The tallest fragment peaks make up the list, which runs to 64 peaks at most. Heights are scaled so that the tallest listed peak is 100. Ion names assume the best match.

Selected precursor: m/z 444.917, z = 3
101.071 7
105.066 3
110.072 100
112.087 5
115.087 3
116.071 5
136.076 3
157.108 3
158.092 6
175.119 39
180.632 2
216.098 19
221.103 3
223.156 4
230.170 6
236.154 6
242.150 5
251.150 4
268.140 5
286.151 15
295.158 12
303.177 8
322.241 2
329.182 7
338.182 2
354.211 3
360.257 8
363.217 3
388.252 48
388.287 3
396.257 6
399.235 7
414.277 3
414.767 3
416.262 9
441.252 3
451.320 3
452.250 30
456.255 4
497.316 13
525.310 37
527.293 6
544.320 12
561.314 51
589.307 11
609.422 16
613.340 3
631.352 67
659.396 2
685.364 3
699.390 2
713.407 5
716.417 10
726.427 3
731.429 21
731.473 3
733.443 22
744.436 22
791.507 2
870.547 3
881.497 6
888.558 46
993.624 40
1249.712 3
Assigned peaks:
m/z 175.119: y1 +R
m/z 303.177: y2 +Q
m/z 416.262: y3 +I
m/z 544.320: y4 +Q
m/z 631.352: y5 +S
m/z 744.436: y6 +L
m/z 881.497: y7 +H
m/z 441.252: y7^2+
m/z 452.250: b1 +(tmtpro)-M(ox)
m/z 589.307: b2 +H
m/z 295.158: b2^2+
m/z 157.108: y1-H2O
m/z 158.092: y1-NH3
m/z 286.151: y2-NH3
m/z 399.235: y3-NH3
m/z 527.293: y4-NH3
m/z 613.340: y5-H2O
m/z 726.427: y6-H2O
m/z 525.310: b2-CH4SO
m/z 561.314: a2
m/z 216.098: int(SQ)
m/z 223.156: int(HL-CO)
m/z 242.150: int(QI)
m/z 251.150: int(HL)
m/z 329.182: int(LSQ)
m/z 338.182: int(HLS)
m/z 101.071: Imm-Q
m/z 110.072: Imm-H
m/z 112.087: Imm-R-NH3
Assignment: (tmtpro)-M(ox)HLSQIQR
Estimated confidence: 99%
Elemental formula: C50[13C]7H98N16[15N]2O16S | Explained intensity: 61% | Backbone bonds with an ion: 7 of 7 | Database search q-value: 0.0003 | Protein match: Eukaryotic translation initiation factor 3 subunit A (EIF3A, Q14152) | Residues: 203-210 | Residues whose order the peaks leave open: none

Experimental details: Species of origin: Homo sapiens. Conditions of this sample: strain: HepaRG. Digestion: trypsin.